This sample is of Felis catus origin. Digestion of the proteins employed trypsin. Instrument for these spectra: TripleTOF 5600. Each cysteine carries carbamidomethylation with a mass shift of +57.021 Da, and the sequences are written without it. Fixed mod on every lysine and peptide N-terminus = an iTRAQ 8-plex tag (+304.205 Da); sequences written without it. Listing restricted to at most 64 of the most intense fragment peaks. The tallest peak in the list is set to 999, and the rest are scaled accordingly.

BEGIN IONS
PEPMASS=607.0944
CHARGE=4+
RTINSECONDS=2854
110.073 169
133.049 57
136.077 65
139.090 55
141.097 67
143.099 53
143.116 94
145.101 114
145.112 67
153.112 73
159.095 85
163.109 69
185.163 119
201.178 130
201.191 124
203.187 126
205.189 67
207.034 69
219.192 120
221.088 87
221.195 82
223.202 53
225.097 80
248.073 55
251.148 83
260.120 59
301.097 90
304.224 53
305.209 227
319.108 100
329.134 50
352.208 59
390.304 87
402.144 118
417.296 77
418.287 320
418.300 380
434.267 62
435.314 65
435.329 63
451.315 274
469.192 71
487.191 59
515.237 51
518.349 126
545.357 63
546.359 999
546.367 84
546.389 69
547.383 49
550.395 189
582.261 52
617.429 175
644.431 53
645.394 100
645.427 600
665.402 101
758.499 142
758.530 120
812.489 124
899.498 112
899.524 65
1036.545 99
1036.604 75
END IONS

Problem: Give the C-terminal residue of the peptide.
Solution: That is lysine (K).

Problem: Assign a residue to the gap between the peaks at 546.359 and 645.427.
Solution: The gap is 99.068, which matches valine (V), residue mass 99.068.

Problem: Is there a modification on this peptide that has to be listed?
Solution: None to report.

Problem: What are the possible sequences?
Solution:
  LQVIVCSATLHSFDVK [confident]

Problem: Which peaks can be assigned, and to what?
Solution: b2 (546.359), b3 (645.427), b1 (418.300), y1 (451.315), y2 (550.395), a3 (617.429), imm H (110.073), b4 (758.499), y4 (812.489), y3 (665.402), internal CSA (319.108), internal CSA-H2O (301.097), a1 (390.304), internal HS (225.097), y5 (899.524), internal CS (248.073)

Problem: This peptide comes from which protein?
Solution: ATP-dependent RNA helicase (DDX1, A0ABI7X6H9), residues 401 to 416.

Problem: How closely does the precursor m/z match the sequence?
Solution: The expected m/z is 607.0988, making the error -7.2 ppm.

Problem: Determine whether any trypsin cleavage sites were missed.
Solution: None present.

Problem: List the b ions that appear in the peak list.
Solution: b1, b2, b3 and b4.